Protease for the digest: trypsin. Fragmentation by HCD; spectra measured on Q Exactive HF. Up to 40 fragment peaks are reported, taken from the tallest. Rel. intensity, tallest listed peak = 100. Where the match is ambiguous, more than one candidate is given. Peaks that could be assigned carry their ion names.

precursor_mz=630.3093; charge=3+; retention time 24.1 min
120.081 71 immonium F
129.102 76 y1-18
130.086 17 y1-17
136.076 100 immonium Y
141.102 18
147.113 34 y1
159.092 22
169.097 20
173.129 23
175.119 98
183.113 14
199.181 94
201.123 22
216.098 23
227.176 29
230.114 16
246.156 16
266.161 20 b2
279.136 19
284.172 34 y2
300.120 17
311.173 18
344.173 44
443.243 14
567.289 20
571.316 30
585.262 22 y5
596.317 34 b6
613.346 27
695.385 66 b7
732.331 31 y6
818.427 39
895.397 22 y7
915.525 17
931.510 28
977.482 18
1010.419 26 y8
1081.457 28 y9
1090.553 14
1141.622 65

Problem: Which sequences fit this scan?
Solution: KHASTAVIADYFDADHK
Confidence: secure, 99%